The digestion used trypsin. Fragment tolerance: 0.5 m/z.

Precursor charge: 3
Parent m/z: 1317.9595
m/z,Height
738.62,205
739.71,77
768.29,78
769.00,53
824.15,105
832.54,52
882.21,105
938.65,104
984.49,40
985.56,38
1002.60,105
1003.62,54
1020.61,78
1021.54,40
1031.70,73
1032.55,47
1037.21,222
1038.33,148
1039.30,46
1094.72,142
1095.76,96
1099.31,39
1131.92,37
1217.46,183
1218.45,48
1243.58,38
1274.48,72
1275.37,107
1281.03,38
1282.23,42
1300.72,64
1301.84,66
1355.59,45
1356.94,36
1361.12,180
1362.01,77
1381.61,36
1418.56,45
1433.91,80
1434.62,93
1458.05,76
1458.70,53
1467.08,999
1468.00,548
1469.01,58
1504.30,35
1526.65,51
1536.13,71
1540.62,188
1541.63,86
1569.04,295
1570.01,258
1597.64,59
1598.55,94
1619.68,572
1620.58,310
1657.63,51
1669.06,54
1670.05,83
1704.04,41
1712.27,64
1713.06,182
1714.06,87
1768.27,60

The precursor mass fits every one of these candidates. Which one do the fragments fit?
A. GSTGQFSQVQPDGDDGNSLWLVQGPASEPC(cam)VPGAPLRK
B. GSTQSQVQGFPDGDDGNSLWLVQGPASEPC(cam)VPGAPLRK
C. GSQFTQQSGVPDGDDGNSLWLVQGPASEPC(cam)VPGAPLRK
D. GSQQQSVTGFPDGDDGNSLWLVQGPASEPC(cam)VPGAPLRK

Result: D, GSQQQSVTGFPDGDDGNSLWLVQGPASEPC(cam)VPGAPLRK. Series b and y, matched ions: 17 for A, 19 for B, 17 for C and 21 for D.

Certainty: firm
Peak labels: 738.62 (y7), 1094.72 (y10), 1381.61 (y13), 832.54 (y16(2+)), 882.21 (y17(2+)), 938.65 (y18(2+)), 1031.70 (y19(2+)), 1217.46 (y23(2+)), 1361.12 (y26(2+)), 1467.08 (y28(2+)), 1540.62 (y29(2+)), 1569.04 (y30(2+)), 1619.68 (y31(2+)), 1669.06 (y32(2+)), 1020.61 (b10), 1002.60 (b10-H2O), 739.71 (y7 13C), 1003.62 (b10-H2O 13C), 1021.54 (b10 13C)